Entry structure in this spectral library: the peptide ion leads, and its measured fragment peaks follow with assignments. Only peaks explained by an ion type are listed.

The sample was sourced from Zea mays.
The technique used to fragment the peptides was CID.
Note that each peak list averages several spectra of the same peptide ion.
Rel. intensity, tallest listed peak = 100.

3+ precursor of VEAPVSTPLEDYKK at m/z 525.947
300.1503 [7][b3+] 355.1905 [7][int APVS] 426.2270 [15][y11+++] 437.7296 [8][y7-H2O++] 438.2598 [23][y3+] 446.7292 [11][y7++] 553.2896 [18][y4+] 565.2861 [17][b6-H2O+] 590.3057 [8][y10++] 618.2680 [14][int PLEDY]
638.8365 [32][y11++] 639.3365 [44][y11++ M+1] 665.3347 [8][y12-H2O++] 674.3570 [36][y12++] 682.3394 [13][y5+] 738.8730 [8][y13++] 874.4610 [7][y7-H2O+] 892.4659 [100][y7+] 993.5080 [14][y8+] 994.5070 [17][y8+ M+1]
1080.5458 [25][y9+] 1081.5397 [26][y9+ M+1] 1179.6080 [10][y10+] 1180.6261 [9][y10+ M+1]
Reliability: high

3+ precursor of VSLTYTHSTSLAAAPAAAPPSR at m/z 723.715
383.7068 [16][y8++] 439.2230 [6][y4-NH3+] 456.2485 [25][y4+] 527.2851 [13][y5+] 530.2499 [4][b10-H2O++] 539.2552 [4][b10++] 586.7907 [5][b11-H2O++] 595.7981 [5][b11++] 598.3210 [26][y6+] 622.3102 [4][b12-H2O++]
631.3143 [11][b12++] 666.8326 [7][b13++] 669.3568 [25][y7+] 766.4086 [100][y8+] 837.4448 [12][y9+] 889.4273 [3][b8+] 908.4801 [8][y10+] 979.5171 [4][y11+] 990.4777 [3][b9+] 1059.4985 [6][b10-H2O+]
1077.5076 [8][b10+] 1190.5889 [5][b11+] 1261.6254 [5][b12+] 1332.6641 [4][b13+] 1403.6998 [5][b14+]
Reliability: high

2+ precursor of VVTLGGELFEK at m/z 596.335
199.1409 [10][b2+] 282.1854 [5][b3-H2O+] 300.1911 [8][b3+] 395.2585 [5][b4-H2O+] 423.2224 [5][y3+] 446.7414 [4][y8++] 536.3066 [8][y4+] 537.7876 [9][y10-H2O++] 647.3326 [3][y5-H2O+] 656.3565 [4][b7+]
665.3372 [7][y5+] 722.3705 [14][y6+] 751.4090 [4][b8-H2O+] 779.3841 [100][y7+] 892.4621 [49][y8+] 993.5114 [83][y9+]
Reliability: high